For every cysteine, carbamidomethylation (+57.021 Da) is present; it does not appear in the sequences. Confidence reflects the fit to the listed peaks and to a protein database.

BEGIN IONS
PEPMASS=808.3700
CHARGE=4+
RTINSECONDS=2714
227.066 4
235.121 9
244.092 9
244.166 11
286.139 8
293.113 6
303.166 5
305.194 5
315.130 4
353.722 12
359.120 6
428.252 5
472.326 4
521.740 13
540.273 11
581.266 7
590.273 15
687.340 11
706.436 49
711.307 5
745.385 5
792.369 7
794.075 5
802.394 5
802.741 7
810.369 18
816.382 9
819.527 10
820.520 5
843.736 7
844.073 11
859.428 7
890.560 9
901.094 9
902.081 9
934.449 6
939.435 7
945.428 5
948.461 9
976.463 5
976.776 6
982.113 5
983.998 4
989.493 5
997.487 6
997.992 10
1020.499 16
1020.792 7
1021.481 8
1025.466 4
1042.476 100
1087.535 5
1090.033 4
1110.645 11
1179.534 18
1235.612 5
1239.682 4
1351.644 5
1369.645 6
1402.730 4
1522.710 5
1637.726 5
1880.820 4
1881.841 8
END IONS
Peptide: VADQ(deam)DGDSMATREELTAFLHPEEFPHMR (toss-up, 50%); or VADQDGDSMATREELTAFLHPEEFPHMR picked at isotope +1 (long shot, 35%)
Taxon: Homo sapiens | Precursor neutral mass: 3229.451 Da
What each peak is (first sequence):
1042.48  y8+
1179.53  y9+
590.27  y9++
521.74  y8++
844.07  y21+++ 13C
540.27  y4+
687.34  y5+
816.38  y6+
901.09  y23+++
286.14  b3+
581.27  y9-H2O++
939.44  y24+++
843.74  y21+++
1020.79  y26+++
945.43  y7+
1025.47  y8-NH3+

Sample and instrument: Sample from Homo sapiens. The sample: material: lung tissue; clinical group: lung squamous cell carcinoma tumor; method: label-free LC-MS/MS, Q Exactive, basic reversed-phase fractionation; fraction: bRPLC fraction 06. The peptides result from digestion with trypsin. Peptides were fragmented with HCD.